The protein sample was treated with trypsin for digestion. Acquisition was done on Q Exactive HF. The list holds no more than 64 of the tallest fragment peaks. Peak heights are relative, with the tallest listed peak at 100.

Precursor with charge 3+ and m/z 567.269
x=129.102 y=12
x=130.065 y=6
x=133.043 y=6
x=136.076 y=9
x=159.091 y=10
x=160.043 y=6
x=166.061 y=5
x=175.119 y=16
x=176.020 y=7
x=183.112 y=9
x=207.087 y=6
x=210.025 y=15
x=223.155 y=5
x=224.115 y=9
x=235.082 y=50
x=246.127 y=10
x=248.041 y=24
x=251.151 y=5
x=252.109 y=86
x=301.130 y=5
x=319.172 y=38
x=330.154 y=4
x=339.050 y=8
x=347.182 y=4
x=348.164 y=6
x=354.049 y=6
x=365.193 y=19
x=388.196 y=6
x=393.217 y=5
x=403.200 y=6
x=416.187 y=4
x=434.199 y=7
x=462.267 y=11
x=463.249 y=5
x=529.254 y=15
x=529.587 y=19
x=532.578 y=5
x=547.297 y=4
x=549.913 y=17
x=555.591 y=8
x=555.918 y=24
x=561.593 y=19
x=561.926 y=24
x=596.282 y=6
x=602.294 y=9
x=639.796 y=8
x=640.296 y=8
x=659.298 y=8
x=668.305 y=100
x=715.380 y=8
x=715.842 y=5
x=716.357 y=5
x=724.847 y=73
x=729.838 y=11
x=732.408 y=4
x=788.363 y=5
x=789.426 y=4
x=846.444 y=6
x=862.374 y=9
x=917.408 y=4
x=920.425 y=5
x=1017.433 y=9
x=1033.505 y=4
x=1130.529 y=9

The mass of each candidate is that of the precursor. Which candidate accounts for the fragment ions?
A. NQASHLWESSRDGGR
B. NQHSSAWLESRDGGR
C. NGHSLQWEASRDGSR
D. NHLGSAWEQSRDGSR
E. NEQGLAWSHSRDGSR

Choose D, NHLGSAWEQSRDGSR. In terms of matched b and y ions, the counts are 1 for A, 1 for B, 4 for C, 10 for D and 3 for E.

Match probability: 99%
Explained peaks:
| m/z | ion |
|---|---|
| 159.091 | imm W |
| 175.119 | y1 |
| 223.155 | HL-CO internal |
| 224.115 | a2 |
| 235.082 | b2-NH3 |
| 251.151 | HL internal |
| 252.109 | b2 |
| 319.172 | y3 |
| 347.182 | b3-H2O |
| 348.164 | b3-NH3 |
| 365.193 | b3 |
| 403.200 | y7^2 |
| 416.187 | y4-H2O |
| 434.199 | y4 |
| 529.254 | y14^3 |
| 529.587 | y14^3 13C |
| 561.593 | parent-NH3^3 |
| 561.926 | parent-NH3^3 13C |
| 596.282 | y10^2 |
| 639.796 | y11^2 |
| 640.296 | y11^2 13C |
| 659.298 | y12-H2O^2 |
| 668.305 | y12^2 |
| 715.842 | y13-H2O^2 |
| 724.847 | y13^2 |
| 788.363 | y7-NH3 |
| 917.408 | y8-NH3 |